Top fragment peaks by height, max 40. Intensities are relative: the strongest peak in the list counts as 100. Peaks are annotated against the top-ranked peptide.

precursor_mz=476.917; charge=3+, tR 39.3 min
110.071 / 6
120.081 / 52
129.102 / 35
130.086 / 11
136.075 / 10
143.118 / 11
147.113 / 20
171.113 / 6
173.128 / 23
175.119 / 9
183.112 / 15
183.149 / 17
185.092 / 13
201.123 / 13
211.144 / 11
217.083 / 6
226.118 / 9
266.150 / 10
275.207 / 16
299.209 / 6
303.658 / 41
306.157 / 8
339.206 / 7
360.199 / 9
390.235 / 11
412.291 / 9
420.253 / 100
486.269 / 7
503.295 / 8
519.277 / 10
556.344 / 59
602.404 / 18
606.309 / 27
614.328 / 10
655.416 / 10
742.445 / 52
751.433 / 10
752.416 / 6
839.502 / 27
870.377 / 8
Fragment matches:
ion	m/z
y_1 +K	147.11
y_2 +K	275.21
y_3 +D	390.24
y_4 +E	519.28
y_5 +S	606.31
y_5++	303.66
y_6++ +L	360.20
b_3 +KAV	299.21
b_4 +L	412.29
y_1-H2O	129.10
y_1-NH3	130.09
b_2-NH3	183.11
imm(F)	120.08
Peptide matches:
  KAVLFC[+47.9847]LSEDKK, 0.90
PTMs: trioxidation on C6; Monoisotopic mass: 1427.7330 Da; Bonds covered: 8 of 11; Neutral mass: 1427.729 Da; Order not shown by the fragments: K1-V3, F5-C6

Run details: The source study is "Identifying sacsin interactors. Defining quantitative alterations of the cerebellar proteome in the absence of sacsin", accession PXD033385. Species listed for the study: Homo sapiens and Mus musculus. Recorded for this sample: strain: C57BL/6; material: cerebellum; genotype: Sacs knockout; extract: whole tissue lysate (8 M urea); method: Orbitrap Exploris 480. Digestion protease: trypsin. MS2 fragmentation method: HCD.